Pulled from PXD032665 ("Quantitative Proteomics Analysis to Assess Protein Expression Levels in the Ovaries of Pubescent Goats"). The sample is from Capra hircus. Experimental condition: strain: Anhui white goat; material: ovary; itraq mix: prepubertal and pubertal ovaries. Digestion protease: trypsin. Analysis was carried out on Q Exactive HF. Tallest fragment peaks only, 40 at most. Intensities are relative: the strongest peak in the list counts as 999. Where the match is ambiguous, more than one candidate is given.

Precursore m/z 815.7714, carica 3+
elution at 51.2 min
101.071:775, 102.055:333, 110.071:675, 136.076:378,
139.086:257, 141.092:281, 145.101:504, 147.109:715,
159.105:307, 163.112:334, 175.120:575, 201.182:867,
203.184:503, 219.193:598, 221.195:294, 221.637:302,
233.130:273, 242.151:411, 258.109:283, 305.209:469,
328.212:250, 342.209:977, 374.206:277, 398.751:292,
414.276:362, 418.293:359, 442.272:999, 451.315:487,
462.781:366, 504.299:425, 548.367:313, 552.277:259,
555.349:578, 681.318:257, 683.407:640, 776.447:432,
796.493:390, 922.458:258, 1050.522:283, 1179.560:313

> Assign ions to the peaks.
175.120 [y(1) +R], 552.277 [y(4) +ETF], 681.318 [y(5) +E], 922.458 [y(7) +LQ], 1050.522 [y(8) +Q], 1179.560 [y(9) +E], 442.272 [b(1) +[+304.2054]-H], 221.637 [b(1)++], 555.349 [b(2) +L], 683.407 [b(3) +Q], 342.209 [b(3)++], 796.493 [b(4) +L], 398.751 [b(4)++], 462.781 [b(5)++ +Q], 504.299 [b(6)-H2O++], 414.276 [a(1)], 242.151 [internal-LQ], 258.109 [internal-EQ], 101.071 [imm(Q)], 102.055 [imm(E)], 110.071 [imm(H)], 305.209 [tag ion]

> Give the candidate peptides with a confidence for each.
[+304.2054]-HLQLQTQLEQLQEETFR [secure]